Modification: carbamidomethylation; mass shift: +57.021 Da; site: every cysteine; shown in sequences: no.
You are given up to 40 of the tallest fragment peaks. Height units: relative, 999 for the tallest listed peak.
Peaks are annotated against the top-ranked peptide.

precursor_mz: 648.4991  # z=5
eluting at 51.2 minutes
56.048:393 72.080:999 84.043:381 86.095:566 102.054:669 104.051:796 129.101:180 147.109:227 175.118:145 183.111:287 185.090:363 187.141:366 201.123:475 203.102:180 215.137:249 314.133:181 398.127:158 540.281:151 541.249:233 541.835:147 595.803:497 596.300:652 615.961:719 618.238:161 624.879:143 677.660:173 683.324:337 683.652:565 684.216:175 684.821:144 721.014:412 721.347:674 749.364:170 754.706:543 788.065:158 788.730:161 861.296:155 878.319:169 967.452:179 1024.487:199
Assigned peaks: 72.08: Imm-V, 104.05: Imm-M, 721.35: y19^3 M+1, 102.05: Imm-E, 86.10: Imm-L/I, 683.65: y18^3 M+1, 754.71: y20^3, 721.01: y19^3, 84.04: Imm-E-H2O, 185.09: b2-H2O, 683.32: y18^3, 1024.49: y18^2, 314.13: b3-H2O, 129.10: y1-H2O, 203.10: b2, 878.32: b8, 618.24: b6, 861.30: b8-NH3, 540.28: y5
Assignment: TTEGNDMEVTLDNTDGMRPHTVHFHGAQK [highly likely, 90%]
PTMs: none | Chemical formula: C134H208N42O48S2 | Theoretical neutral mass: 3237.4568 Da | Error: +0.7 ppm | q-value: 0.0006 | Protein match: Membrane protein (aniA, I3R6M2) | Observed mass: 3237.459 Da | Order not fixed by the main ion series: E3-D6, M7-E8, D12-F24, H25-K29

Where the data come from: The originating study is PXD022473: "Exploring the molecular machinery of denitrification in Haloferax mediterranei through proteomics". The specimen is from Haloferax mediterranei ATCC 33500. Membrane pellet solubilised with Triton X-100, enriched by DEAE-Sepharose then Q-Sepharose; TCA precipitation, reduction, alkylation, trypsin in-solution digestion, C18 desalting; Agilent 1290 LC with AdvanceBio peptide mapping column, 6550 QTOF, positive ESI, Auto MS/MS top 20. Peptides were produced with trypsin as the protease. Fragmentation by CID.